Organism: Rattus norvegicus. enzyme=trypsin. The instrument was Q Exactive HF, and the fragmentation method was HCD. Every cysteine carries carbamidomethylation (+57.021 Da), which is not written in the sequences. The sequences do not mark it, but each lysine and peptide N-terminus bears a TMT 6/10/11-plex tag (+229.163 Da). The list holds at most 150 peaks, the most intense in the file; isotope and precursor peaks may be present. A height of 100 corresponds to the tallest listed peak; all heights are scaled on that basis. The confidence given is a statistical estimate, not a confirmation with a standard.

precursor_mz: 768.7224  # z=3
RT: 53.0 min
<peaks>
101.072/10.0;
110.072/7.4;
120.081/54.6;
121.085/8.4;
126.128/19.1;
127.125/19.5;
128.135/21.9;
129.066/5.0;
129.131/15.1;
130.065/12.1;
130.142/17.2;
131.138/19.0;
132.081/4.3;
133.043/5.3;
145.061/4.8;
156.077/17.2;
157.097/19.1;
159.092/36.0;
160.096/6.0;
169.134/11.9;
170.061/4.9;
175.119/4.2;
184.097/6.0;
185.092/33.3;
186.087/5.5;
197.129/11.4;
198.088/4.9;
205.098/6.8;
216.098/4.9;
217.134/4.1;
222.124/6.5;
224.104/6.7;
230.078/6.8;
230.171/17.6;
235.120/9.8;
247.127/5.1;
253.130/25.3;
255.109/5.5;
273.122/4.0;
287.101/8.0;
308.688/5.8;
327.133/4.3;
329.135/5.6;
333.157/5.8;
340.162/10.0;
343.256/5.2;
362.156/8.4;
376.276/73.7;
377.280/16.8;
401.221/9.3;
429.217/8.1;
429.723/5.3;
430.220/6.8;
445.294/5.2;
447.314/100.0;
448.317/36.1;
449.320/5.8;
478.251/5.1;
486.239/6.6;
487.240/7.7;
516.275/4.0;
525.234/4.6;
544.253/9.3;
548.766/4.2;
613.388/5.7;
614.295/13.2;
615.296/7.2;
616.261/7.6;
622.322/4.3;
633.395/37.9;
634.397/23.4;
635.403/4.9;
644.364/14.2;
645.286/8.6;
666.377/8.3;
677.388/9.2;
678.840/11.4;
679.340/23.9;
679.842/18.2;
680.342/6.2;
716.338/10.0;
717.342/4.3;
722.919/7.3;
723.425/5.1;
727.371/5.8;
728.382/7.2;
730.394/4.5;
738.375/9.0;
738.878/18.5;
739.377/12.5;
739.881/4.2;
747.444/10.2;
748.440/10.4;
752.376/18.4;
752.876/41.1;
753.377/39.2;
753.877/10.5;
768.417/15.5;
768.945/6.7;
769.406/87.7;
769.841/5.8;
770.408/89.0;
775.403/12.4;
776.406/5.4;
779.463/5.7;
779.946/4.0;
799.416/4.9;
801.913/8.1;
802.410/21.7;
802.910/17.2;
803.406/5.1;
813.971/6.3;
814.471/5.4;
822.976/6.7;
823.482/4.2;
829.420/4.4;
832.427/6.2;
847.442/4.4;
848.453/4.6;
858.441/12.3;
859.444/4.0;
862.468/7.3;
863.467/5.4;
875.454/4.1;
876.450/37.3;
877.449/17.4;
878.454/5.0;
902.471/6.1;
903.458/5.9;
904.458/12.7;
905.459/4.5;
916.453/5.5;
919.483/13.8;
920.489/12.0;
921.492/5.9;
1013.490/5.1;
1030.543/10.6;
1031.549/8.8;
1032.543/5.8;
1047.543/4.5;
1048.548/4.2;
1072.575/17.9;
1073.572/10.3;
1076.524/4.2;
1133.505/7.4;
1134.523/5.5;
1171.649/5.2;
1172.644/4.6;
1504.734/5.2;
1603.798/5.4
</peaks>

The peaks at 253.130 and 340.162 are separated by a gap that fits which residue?
Observed 87.032, residue mass 87.032, matched to serine (S).

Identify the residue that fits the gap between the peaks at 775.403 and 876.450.
The distance between the peaks is 101.047, which fits the residue mass of threonine (T), 101.048.

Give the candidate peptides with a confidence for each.
IWDMTPVVGCSLATGFSPH
Match confidence: high

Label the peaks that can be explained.
110.072 = immonium H, 120.081 = immonium F, 121.085 = immonium F M+1, 126.128 = reporter, 127.125 = reporter, 128.135 = reporter, 129.131 = reporter, 130.142 = reporter, 131.138 = reporter, 133.043 = immonium C(cam), 156.077 = y1, 159.092 = immonium W, 160.096 = immonium W M+1, 230.171 = tag ion, 235.120 = y2-H2O, 253.130 = y2, 340.162 = y3, 343.256 = b1, 429.217 = internal MTPV, 544.253 = y5, 644.364 = b3, 716.338 = y7, 717.342 = y7 M+1, 775.403 = b4, 776.406 = b4 M+1, 829.420 = y8, 848.453 = a5, 858.441 = b5-H2O, 859.444 = b5-H2O M+1, 876.450 = b5, 877.449 = b5 M+1, 878.454 = b5 M+2, 916.453 = y9, 1072.575 = b7, 1073.572 = b7 M+1, 1133.505 = y11, 1171.649 = b8, 1172.644 = b8 M+1

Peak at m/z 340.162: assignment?
m/z 340.162: y3, the last 3 residues (SPH), charge 1+.

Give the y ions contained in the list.
y1, y2, y3, y5, y7, y8, y9 and y11.

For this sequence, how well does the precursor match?
The deviation from the calculated m/z of 768.7167 is +7.5 ppm.

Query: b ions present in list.
b1, b3, b4, b5, b7 and b8.